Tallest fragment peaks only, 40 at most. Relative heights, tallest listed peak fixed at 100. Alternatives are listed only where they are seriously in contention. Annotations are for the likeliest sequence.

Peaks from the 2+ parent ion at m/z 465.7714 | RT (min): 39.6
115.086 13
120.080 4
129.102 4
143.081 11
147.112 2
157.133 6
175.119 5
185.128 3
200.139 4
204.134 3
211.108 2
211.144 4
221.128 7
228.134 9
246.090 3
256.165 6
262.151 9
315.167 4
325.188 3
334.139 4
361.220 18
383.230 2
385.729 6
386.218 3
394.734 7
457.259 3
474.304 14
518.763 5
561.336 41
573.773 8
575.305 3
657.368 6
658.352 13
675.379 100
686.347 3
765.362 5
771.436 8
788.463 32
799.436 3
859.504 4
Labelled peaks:
175.119,y1 +R
262.151,y2 +S
361.220,y3 +V
474.304,y4 +L
561.336,y5 +S
675.379,y6 +N
788.463,y7 +I
394.734,y7²⁺
859.504,y8 +A
143.081,b2 +AA
256.165,b3 +I
657.368,y6-H2O
658.352,y6-NH3
771.436,y7-NH3
385.729,y7-H2O²⁺
386.218,y7-NH3²⁺
115.086,a2
457.259,p-NH3²⁺
157.133,internal AI-CO
185.128,internal AI
200.139,internal IN-CO
228.134,internal IN
315.167,internal INS
Likeliest peptide: AAINSLVSR
Assignment confidence: almost certain, 99%
Calculated mass: 929.5294 Da
Explained intensity: 83%
Bonds covered: 8 of 8
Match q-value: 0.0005
Order not shown by the fragments: none

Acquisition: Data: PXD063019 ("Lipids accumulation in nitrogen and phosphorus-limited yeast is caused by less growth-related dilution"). Species listed for the study: Yarrowia lipolytica and Rhodotorula toruloides. Conditions of this sample: strain: IFO0880; material: cells; method: label-free data-dependent acquisition, Orbitrap Fusion Lumos. Peptides were generated by digestion with trypsin. Fragmentation: HCD.